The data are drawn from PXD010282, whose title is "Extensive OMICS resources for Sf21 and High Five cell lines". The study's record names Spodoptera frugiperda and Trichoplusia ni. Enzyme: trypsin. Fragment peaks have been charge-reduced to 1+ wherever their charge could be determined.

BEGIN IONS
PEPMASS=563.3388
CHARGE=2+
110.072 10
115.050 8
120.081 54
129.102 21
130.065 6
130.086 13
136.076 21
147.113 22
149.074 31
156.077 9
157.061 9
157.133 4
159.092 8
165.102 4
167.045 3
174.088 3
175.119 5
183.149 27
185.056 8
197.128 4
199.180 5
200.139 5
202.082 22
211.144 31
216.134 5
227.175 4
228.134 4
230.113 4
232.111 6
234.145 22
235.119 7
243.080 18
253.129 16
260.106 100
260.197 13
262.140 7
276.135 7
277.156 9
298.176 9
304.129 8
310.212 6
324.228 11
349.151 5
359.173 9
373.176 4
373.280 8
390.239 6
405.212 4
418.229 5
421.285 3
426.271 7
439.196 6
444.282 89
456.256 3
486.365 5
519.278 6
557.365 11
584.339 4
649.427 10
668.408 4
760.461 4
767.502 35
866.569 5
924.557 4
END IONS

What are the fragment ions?
129.102: y1-H2O, 130.086: y1-NH3, 147.113: y1, 183.149: internal PI-CO, 197.128: internal VP, 199.180: internal II-CO, 200.139: internal QV-CO, 211.144: internal PI, 216.134: y2-H2O, 227.175: internal II, 228.134: internal QV, 232.111: a2, 234.145: y2, 243.080: b2-NH3, 260.106: b2, 298.176: internal PLS, 310.212: internal VPI, 324.228: internal PII, 359.173: b3, 426.271: y4-H2O, 439.196: b4-NH3, 444.282: y4, 557.365: y5, 767.502: y7, 866.569: y8

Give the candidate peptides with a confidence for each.
MQVPIIPLSK, probability 0.99

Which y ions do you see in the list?
y1, y2, y4, y5, y7 and y8.

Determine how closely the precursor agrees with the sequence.
theoretical_mz=563.3387; error=+0.3 ppm.

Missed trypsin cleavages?
Missed cleavages: none.

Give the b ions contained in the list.
b2 and b3.